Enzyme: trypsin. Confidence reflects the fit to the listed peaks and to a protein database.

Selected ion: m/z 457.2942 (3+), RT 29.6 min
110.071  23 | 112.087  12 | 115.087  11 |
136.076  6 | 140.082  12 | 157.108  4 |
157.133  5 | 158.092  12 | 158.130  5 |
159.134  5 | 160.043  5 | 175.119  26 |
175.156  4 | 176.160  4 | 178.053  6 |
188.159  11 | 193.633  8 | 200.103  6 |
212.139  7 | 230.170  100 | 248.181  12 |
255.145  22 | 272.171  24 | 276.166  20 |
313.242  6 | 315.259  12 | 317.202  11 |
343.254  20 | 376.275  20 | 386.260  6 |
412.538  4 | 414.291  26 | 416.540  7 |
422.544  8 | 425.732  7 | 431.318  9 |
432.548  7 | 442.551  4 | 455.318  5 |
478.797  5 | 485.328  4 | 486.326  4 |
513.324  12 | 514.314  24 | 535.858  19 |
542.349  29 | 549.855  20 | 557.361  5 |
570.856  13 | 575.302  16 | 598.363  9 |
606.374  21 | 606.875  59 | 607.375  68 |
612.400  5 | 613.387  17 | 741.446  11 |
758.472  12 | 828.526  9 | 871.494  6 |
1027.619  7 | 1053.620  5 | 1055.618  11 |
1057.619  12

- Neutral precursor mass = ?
  Multiplying (m/z − 1.00728) by 3 gives a neutral mass of 1368.861 Da.

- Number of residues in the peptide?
  8 residues.

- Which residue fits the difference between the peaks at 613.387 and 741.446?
  Subtraction gives 128.059, which matches the residue mass of glutamine (Q) (128.059).

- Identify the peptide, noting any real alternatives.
  (+229.16)-LAQAQK(+229.16)PR (secure, 99%)

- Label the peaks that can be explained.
  175.119 → y1
272.171 → y2
828.526 → y5
478.797 → y6 2+
1027.619 → y7
514.314 → y7 2+
343.254 → b1
414.291 → b2
542.349 → b3
613.387 → b4
741.446 → b5
549.855 → b6 2+
157.108 → y1-H2O
158.092 → y1-NH3
255.145 → y2-NH3
612.400 → y3-NH3
315.259 → a1
557.361 → int(AQK(+229.16))
112.087 → immonium R-NH3
230.170 → tag ion